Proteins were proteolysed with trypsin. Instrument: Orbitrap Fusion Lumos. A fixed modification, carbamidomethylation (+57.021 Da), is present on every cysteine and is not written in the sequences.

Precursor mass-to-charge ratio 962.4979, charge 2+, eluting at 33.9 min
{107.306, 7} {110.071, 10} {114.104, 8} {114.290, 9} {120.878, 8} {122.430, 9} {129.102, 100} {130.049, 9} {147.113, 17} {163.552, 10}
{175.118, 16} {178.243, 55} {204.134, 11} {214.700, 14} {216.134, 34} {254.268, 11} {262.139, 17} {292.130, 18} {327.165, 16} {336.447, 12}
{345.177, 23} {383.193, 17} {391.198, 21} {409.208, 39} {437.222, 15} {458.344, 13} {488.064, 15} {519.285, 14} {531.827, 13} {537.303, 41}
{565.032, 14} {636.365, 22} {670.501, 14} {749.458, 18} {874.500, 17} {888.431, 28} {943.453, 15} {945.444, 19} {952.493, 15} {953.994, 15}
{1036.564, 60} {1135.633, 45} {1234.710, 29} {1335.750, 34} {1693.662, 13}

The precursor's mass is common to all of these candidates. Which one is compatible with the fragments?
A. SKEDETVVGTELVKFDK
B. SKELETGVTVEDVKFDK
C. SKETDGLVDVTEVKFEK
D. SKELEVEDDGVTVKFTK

Chosen: A (SKEDETVVGTELVKFDK).

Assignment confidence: almost certain, 99%
Marked peaks:
147.113  y1
262.139  y2
409.208  y3
537.303  y4
636.365  y5
749.458  y6
1036.564  y9
1135.633  y10
1234.710  y11
1335.750  y12
216.134  b2
345.177  b3
888.431  b8
945.444  b9
129.102  y1-H2O
391.198  y3-H2O
327.165  b3-H2O